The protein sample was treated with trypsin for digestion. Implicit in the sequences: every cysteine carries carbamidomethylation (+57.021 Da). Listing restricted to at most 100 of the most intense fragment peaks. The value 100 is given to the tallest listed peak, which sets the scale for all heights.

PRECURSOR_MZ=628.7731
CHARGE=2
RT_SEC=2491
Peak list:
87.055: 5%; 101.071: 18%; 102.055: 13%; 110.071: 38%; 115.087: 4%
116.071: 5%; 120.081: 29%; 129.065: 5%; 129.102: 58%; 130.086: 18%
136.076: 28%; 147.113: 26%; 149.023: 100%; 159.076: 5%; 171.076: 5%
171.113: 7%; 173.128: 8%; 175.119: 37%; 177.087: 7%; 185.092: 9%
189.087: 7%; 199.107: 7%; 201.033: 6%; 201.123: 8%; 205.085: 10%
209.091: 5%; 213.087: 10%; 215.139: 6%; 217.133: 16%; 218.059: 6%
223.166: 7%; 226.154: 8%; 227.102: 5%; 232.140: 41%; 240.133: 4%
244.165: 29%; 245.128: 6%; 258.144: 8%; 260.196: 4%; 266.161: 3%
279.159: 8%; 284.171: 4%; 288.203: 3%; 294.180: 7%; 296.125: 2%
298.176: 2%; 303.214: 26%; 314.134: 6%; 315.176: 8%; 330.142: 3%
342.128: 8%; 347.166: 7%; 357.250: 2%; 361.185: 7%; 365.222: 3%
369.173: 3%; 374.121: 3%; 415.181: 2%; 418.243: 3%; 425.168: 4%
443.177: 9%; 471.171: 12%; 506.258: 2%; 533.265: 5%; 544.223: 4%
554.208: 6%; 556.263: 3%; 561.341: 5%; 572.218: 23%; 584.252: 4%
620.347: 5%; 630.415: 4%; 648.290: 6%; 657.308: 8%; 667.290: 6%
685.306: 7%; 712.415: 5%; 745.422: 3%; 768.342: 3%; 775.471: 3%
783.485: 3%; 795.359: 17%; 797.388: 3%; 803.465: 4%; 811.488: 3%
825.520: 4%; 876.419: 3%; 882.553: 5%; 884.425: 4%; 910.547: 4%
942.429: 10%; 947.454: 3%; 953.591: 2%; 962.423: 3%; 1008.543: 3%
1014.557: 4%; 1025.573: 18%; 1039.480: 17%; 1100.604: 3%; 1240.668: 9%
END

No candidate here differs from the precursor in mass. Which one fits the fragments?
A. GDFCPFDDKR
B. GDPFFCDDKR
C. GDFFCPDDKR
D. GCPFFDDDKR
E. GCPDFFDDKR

D, GCPFFDDDKR.

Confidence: confident, 99%
Peak labels: 120.081 -> immonium F; 175.119 -> y1; 218.059 -> b2; 303.214 -> y2; 418.243 -> y3; 533.265 -> y4; 648.290 -> y5; 795.359 -> y6; 942.429 -> y7; 1039.480 -> y8